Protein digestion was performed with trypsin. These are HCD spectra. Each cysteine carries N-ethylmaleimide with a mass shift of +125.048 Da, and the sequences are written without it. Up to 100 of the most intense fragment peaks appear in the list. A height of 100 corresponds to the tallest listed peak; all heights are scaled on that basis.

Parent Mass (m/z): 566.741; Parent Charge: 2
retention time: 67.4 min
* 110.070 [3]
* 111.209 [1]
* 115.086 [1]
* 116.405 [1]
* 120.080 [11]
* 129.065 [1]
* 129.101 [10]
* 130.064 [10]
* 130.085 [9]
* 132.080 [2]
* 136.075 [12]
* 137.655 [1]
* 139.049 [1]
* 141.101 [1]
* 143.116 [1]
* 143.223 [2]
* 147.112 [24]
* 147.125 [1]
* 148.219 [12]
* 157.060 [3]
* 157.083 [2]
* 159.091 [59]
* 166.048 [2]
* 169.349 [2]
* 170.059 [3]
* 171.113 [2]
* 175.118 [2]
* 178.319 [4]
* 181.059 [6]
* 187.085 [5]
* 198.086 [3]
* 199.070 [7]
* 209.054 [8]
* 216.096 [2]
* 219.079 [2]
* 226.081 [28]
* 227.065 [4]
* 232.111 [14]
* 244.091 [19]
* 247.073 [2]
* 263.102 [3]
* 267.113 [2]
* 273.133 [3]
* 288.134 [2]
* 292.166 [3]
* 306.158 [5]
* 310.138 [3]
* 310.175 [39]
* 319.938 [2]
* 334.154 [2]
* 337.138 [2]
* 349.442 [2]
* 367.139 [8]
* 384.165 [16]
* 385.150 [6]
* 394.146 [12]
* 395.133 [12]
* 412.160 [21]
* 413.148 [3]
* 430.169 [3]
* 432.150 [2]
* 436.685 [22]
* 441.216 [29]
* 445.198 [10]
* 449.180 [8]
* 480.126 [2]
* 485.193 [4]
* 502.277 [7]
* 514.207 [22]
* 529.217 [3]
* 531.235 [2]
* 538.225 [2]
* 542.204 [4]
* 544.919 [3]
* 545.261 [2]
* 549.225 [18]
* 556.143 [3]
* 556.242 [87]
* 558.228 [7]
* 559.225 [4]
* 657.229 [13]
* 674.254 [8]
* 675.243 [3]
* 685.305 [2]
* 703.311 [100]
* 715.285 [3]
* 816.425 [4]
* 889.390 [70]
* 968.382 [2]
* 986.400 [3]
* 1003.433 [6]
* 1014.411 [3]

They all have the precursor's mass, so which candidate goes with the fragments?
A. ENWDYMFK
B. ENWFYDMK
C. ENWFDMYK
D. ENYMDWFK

C = ENWFDMYK. Count of matched b and y ions: 7 for A, 8 for B, 10 for C and 5 for D.

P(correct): 99%
Marked peaks: 147.112 y(1), 310.175 y(2), 441.216 y(3), 556.242 y(4), 703.311 y(5), 889.390 y(6), 445.198 y(6)++, 1003.433 y(7), 244.091 b(2), 430.169 b(3), 129.101 y(1)-H2O, 130.085 y(1)-NH3, 292.166 y(2)-H2O, 538.225 y(4)-H2O, 685.305 y(5)-H2O, 436.685 y(6)-NH3++, 986.400 y(7)-NH3, 226.081 b(2)-H2O, 227.065 b(2)-NH3, 412.160 b(3)-H2O, 413.148 b(3)-NH3, 559.225 b(4)-H2O, 674.254 b(5)-H2O, 675.243 b(5)-NH3, 216.096 a(2), 558.228 parent-NH3++, 219.079 internal DM-CO, 247.073 internal DM, 263.102 internal FD, 306.158 internal WF-CO, 334.154 internal WF, 449.180 internal WFD, 120.080 F immonium, 136.075 Y immonium, 159.091 W immonium